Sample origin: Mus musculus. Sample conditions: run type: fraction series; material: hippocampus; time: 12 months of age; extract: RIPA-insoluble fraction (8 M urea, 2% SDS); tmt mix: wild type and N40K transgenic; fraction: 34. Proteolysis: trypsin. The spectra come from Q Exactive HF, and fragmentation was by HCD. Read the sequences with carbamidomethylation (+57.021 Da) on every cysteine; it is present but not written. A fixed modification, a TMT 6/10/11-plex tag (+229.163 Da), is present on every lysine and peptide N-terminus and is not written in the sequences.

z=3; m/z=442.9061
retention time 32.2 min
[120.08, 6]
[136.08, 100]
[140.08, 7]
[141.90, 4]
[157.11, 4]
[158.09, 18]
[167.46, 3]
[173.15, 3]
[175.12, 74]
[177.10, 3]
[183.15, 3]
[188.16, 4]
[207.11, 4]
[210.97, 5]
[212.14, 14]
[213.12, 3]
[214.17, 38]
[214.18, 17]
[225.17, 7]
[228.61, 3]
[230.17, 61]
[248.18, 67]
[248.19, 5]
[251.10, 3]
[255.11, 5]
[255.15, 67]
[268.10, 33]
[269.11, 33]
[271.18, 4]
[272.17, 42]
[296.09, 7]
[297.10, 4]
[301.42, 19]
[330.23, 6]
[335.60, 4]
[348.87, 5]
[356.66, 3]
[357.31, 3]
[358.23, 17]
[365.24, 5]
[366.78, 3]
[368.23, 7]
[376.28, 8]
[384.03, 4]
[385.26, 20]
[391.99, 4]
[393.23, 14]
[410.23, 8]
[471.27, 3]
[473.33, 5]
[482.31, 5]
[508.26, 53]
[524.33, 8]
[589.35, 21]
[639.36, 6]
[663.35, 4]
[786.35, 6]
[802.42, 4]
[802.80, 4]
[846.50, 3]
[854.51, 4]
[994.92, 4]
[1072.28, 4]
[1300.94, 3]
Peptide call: YDYDRLPR
Conf.: almost certain, 99%
Modified residues: only the fixed ones
Monoisotopic mass: 1325.6931 Da
Explained intensity: 55%
Bonds covered: 6 of 7
Organism: Mus musculus
Observed mass: 1325.696 Da
Order not shown by the fragments: Y3-D4
Marked peaks:
y1 175.12
y2 272.17
y3 385.26
y4^2 271.18
y6^2 410.23
b1 393.23
b2 508.26
b4 786.35
y1-H2O 157.11
y1-NH3 158.09
y2-NH3 255.15
y3-NH3 368.23
y4-NH3 524.33
y5-NH3 639.36
y6-NH3 802.42
a1 365.24
immonium Y 136.08
whole tag 230.17